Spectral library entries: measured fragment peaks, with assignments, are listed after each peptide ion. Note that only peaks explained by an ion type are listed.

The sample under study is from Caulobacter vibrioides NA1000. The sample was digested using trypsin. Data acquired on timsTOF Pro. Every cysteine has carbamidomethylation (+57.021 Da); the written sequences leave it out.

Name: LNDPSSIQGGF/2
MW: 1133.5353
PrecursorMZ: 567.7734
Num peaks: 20
223.112 18 y2+
272.124 10 int(PSS)
280.128 11 y3+
326.133 13 b3-NH3+
390.177 57 y4-H2O+
408.189 23 y4+
513.269 14 int(PSSIQ)
521.271 11 y5+
527.237 11 b5+
559.258 12 p-NH3++
596.265 48 b6-H2O+
608.297 19 y6+
614.280 34 b6+
709.348 17 b7-H2O+
727.357 100 b7+
774.367 10 y8-H2O+
792.380 23 y8+
838.393 13 b8-NH3+
855.416 38 b8+
907.415 24 y9+
Conf.: secure

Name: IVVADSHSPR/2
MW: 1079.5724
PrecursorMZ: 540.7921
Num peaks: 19
213.160 3 b2+
272.168 3 y2+
312.227 3 b3+
359.202 7 y3+
376.175 6 y7-H2O++
385.181 14 y7++
434.713 53 y8++
475.241 5 y9-H2O++
484.259 4 y9++
496.262 9 y4+
583.290 43 y5+
694.388 3 a7+
698.317 46 y6+
722.388 4 b7+
769.357 58 y7+
850.410 4 y8-H2O+
868.424 100 y8+
967.493 6 y9+
1080.573 77 p+
Conf.: secure

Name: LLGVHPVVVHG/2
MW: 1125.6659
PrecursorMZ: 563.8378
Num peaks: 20
284.195 13 b3+
312.162 22 y3+
358.723 5 b7++
372.707 6 y7++
411.237 7 y4+
433.254 27 int(VHPV)
492.328 31 a5+
507.297 36 y10++
510.309 7 y5+
520.321 46 b5+
526.323 11 b10++
532.321 49 int(PVVVH)
554.837 7 p-H2O++
607.355 100 y6+
716.447 24 b7+
744.411 49 y7+
787.516 6 a8+
815.520 17 b8+
900.506 52 y9+
914.584 56 b9+
Conf.: secure

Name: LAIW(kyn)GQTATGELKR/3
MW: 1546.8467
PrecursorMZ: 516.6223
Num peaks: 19
287.134 13 int(GQT)
298.213 12 b3+
376.161 11 int(W(kyn)GQ)
416.305 10 y3+
493.272 17 y9-H2O++
530.795 10 y10++
585.330 13 y5-NH3+
602.363 18 y5+
682.366 29 y12++
703.410 51 y6+
708.873 13 y13-H2O++
709.381 14 y13-NH3++
717.886 19 y13++
774.451 39 y7+
875.492 100 y8+
1003.554 19 y9+
1060.578 28 y10+
1250.641 30 y11+
1345.718 65 y12-H2O+
Conf.: probable